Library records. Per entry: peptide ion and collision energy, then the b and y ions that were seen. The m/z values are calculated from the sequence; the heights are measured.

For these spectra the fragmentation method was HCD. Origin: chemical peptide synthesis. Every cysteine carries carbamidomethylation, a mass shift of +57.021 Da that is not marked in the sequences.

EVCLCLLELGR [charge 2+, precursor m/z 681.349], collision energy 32
(860.466 100%) y7+
(700.435 47%) y6+
(973.550 45%) y8+
(1133.581 43%) y9+
(587.351 41%) y5+
(474.267 30%) y4+
(345.224 23%) y3+
(389.149 18%) b3+
(175.119 17%) y1+
(232.140 17%) y2+
(229.118 17%) b2+
(567.294 6%) y9++
(502.233 5%) b4+
(430.737 3%) y7++

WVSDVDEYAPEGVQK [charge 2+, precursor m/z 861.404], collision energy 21
(657.357 100%) y6+
(1436.654 91%) y13+
(1135.527 60%) y10+
(286.155 56%) b2+
(728.394 53%) y7+
(891.457 33%) y8+
(1065.452 32%) b9+
(587.282 27%) b5+
(488.214 21%) b4+
(1020.500 19%) y9+
(994.415 16%) b8+
(275.171 14%) y2+
(718.831 14%) y13++
(1349.622 13%) y12+
(702.309 13%) b6+
(831.352 11%) b7+
(1234.595 11%) y11+
(373.187 11%) b3+
(431.261 9%) y4+
(147.113 8%) y1+
(1447.638 7%) b13+
(1575.696 4%) b14+
(1291.548 4%) b11+
(560.304 4%) y5+
(1535.722 3%) y14+
(1162.505 2%) b10+
(374.240 2%) y3+

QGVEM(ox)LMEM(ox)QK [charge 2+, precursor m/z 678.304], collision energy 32
(682.290 100%) y5+
(795.374 71%) y6+
(551.249 70%) y4+
(422.207 56%) y3+
(186.087 48%) b2+
(285.156 46%) b3+
(147.113 29%) y1+
(1071.452 28%) y8+
(942.409 28%) y7+
(275.171 24%) y2+
(471.708 4%) y7++
(561.234 4%) b5+

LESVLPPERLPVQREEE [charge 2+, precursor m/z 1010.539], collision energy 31
(889.476 100%) y15++
(739.884 55%) y12++
(937.013 37%) b16++
(429.234 32%) b4+
(330.166 32%) b3+
(578.309 25%) y9++
(243.134 21%) b2+
(807.970 19%) b14++
(886.427 18%) y7+
(1478.760 13%) y12+
(999.511 13%) y8+
(872.491 12%) b15++
(796.426 10%) y13++
(1021.568 9%) b9+
(1134.652 9%) b10+
(1155.612 9%) y9+
(542.318 6%) b5+
(562.247 5%) y4+
(1330.773 5%) b12+
(845.960 4%) y14++
(865.467 4%) b8+
(690.305 4%) y5+

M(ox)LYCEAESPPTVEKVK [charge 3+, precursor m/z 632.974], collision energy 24
(449.274 100%) y8++
(818.898 81%) y14++
(800.488 45%) y7+
(492.790 33%) y9++
(897.540 31%) y8+
(737.366 28%) y13++
(1000.375 17%) b8+
(913.343 17%) b7+
(261.127 14%) b2+
(984.572 12%) y9+
(424.190 12%) b3+
(784.300 11%) b6+
(713.263 10%) b5+
(657.351 10%) y12++
(875.440 9%) y15++
(592.830 9%) y11++
(557.311 5%) y10++
(703.435 5%) y6+
(400.747 4%) y7++
(1113.615 3%) y10+
(584.221 3%) b4+
(147.113 3%) y1+
(503.319 3%) y4+
(602.387 2%) y5+
(374.276 2%) y3+
(246.181 1%) y2+
(301.697 1%) y5++

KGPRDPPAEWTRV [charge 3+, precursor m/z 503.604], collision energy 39
(561.314 100%) y4+
(761.394 77%) y6+
(554.305 76%) b5+
(690.357 76%) y5+
(690.855 67%) y12++
(955.500 66%) y8+
(326.182 59%) b6++
(858.447 50%) y7+
(662.344 47%) y11++
(277.656 46%) b5++
(375.235 44%) y3+
(651.357 35%) b6+
(374.709 31%) b7++
(478.253 25%) y8++
(429.727 16%) y7++
(410.227 14%) b8++
(274.187 13%) y2+
(439.278 11%) b4+
(819.447 10%) b8+
(118.086 7%) y1+
(948.490 7%) b9+
(474.749 6%) b9++
(186.124 5%) b2+
(613.817 4%) y10++
(1070.526 2%) y9+
(281.161 2%) y4++
(618.312 1%) b11++

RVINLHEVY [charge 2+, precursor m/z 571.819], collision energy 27
(431.748 100%) b7++
(481.283 42%) b8++
(367.227 25%) b6++
(596.388 9%) b5+
(733.447 6%) b6+
(182.081 4%) y1+
(281.150 3%) y2+
(862.489 3%) b7+
(547.251 2%) y4+
(483.304 2%) b4+
(369.261 1%) b3+
(410.192 1%) y3+
(961.558 1%) b8+
(256.177 1%) b2+
(660.335 1%) y5+
(774.378 1%) y6+
(298.698 1%) b5++
(887.462 1%) y7+
(986.531 1%) y8+
(242.156 1%) b4++

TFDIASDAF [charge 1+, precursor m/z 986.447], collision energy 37
(364.150 100%) b3+
(249.123 35%) b2+
(166.086 6%) y1+
(237.123 4%) y2+
(477.234 2%) b4+
(548.271 1%) b5+
(635.304 1%) b6+

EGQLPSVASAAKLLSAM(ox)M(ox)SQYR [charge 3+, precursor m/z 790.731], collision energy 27
(971.990 100%) y18++
(315.130 53%) b3+
(940.473 29%) b10+
(830.413 17%) y15++
(428.214 13%) b4+
(1028.532 13%) y19++
(794.895 9%) y14++
(1005.413 7%) y8+
(923.464 7%) y17++
(879.948 7%) y16++
(1118.497 5%) y9+
(782.404 5%) b8+
(1231.581 3%) y10+
(175.119 3%) y1+
(715.860 3%) y12++
(751.379 2%) y13++
(570.306 2%) b12++
(918.381 2%) y7+
(553.273 2%) y4+
(187.071 2%) b2+
(711.367 2%) b7+
(700.308 2%) y5+
(338.182 1%) y2+

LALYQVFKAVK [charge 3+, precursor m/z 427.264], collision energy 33
(691.450 100%) y6+
(185.128 84%) b2+
(592.382 74%) y5+
(819.509 73%) y7+
(491.790 61%) y8++
(982.572 52%) y8+
(147.113 42%) y1+
(548.332 29%) y9++
(317.218 26%) y3+
(445.313 24%) y4+
(583.850 21%) y10++
(410.258 19%) y7++
(246.181 14%) y2+
(298.213 5%) b3+
(461.276 2%) b4+
(296.694 2%) y5++